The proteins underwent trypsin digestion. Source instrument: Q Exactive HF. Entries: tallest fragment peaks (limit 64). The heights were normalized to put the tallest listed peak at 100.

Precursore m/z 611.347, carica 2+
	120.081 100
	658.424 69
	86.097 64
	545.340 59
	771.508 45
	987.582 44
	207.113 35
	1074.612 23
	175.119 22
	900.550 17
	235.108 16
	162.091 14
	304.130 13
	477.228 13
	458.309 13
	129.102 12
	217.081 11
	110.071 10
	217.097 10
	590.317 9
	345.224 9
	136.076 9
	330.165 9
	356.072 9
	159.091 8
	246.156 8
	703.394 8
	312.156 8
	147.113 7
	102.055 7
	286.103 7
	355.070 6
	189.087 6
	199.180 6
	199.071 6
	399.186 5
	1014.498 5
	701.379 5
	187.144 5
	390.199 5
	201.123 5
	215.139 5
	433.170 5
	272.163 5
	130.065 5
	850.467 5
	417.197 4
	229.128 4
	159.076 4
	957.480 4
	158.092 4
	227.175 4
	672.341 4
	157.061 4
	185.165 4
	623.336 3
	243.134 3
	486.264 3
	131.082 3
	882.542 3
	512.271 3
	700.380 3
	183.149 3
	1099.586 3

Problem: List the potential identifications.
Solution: FSSELLSLVAR (prob. 99%)

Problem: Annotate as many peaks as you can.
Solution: [(86.10, "immonium L/I"), (102.06, "immonium E"), (120.08, "immonium F"), (158.09, "y1-NH3"), (175.12, "y1"), (189.09, "int(SE-CO)"), (199.07, "int(SE-H2O)"), (199.18, "int(LL-CO)"), (201.12, "int(LS)"), (207.11, "a2"), (215.14, "int(EL-CO)"), (217.08, "int(SE)"), (217.10, "b2-H2O"), (227.18, "int(LL)"), (229.13, "y2-NH3"), (235.11, "b2"), (243.13, "int(EL)"), (246.16, "y2"), (304.13, "b3-H2O"), (312.16, "int(SEL-H2O)"), (330.17, "int(SEL)"), (345.22, "y3"), (417.20, "int(SSEL)"), (433.17, "b4-H2O"), (458.31, "y4"), (545.34, "y5"), (658.42, "y6"), (771.51, "y7"), (882.54, "y8-H2O"), (900.55, "y8"), (987.58, "y9"), (1074.61, "y10")]

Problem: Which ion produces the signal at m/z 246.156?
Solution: m/z 246.156 is labelled y2, which refers to the last 2 residues (AR), charge 1+.